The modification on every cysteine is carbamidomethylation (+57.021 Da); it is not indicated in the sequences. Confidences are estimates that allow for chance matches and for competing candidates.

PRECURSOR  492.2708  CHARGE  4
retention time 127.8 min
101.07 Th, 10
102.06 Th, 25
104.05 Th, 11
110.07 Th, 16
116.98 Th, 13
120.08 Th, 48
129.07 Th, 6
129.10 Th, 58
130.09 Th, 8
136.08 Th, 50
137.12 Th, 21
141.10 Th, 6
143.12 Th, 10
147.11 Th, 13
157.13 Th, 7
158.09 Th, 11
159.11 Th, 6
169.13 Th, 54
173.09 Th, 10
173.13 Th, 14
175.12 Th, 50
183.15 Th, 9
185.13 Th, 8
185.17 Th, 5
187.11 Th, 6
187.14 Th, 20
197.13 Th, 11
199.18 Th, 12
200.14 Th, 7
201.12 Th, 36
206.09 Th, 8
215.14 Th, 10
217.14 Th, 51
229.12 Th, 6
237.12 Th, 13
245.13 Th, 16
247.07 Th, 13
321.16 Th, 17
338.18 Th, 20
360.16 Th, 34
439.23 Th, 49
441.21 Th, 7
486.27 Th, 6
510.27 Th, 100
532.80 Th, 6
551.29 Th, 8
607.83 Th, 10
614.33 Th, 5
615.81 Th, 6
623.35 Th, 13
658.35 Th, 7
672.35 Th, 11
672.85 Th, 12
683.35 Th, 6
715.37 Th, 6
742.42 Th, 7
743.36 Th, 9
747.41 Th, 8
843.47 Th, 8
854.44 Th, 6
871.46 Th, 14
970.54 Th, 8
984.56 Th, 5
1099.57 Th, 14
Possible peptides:
* LMDIKSRLEQEIATYR (confidence 0.99)
PTMs: none
Chemical formula: C85H144N24O27S
Monoisotopic mass: 1965.0353 Da
Error: +9.5 ppm
Matched intensity: 54%
Bond coverage: 9 of 15
Organism: Homo sapiens
Observed mass: 1965.054 Da
Residues whose order the peaks leave open: L1-M2, K5-Q10
Peak assignments:
101.07 Th, 10 immonium Q
102.06 Th, 25 immonium E
104.05 Th, 11 immonium M
110.07 Th, 16 unknown
116.98 Th, 13 unknown
120.08 Th, 48 unknown
129.07 Th, 6 unknown
129.10 Th, 58 unknown
130.09 Th, 8 unknown
136.08 Th, 50 immonium Y
137.12 Th, 21 unknown
141.10 Th, 6 unknown
143.12 Th, 10 unknown
147.11 Th, 13 unknown
157.13 Th, 7 internal IA-CO
158.09 Th, 11 y1-NH3
159.11 Th, 6 unknown
169.13 Th, 54 unknown
173.09 Th, 10 internal AT
173.13 Th, 14 unknown
175.12 Th, 50 y1
183.15 Th, 9 unknown
185.13 Th, 8 internal IA
185.17 Th, 5 unknown
187.11 Th, 6 unknown
187.14 Th, 20 unknown
197.13 Th, 11 unknown
199.18 Th, 12 unknown
200.14 Th, 7 unknown
201.12 Th, 36 internal DI-CO
206.09 Th, 8 unknown
215.14 Th, 10 unknown
217.14 Th, 51 a2
229.12 Th, 6 internal DI
237.12 Th, 13 unknown
245.13 Th, 16 b2
247.07 Th, 13 internal MD
321.16 Th, 17 y2-NH3
338.18 Th, 20 y2
360.16 Th, 34 b3
439.23 Th, 49 y3
441.21 Th, 7 unknown
486.27 Th, 6 b12³⁺
510.27 Th, 100 y4
532.80 Th, 6 unknown
551.29 Th, 8 unknown
607.83 Th, 10 b10²⁺
614.33 Th, 5 unknown
615.81 Th, 6 unknown
623.35 Th, 13 y5
658.35 Th, 7 unknown
672.35 Th, 11 b11²⁺
672.85 Th, 12 b11²⁺ isotope
683.35 Th, 6 unknown
715.37 Th, 6 unknown
742.42 Th, 7 unknown
743.36 Th, 9 unknown
747.41 Th, 8 y12²⁺
843.47 Th, 8 unknown
854.44 Th, 6 unknown
871.46 Th, 14 unknown
970.54 Th, 8 unknown
984.56 Th, 5 unknown
1099.57 Th, 14 unknown

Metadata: The sample derives from Homo sapiens. The sample: material: breast tumour tissue (FFPE) spiked with super-SILAC mix. For digestion, trypsin was used. Dissociation method: HCD.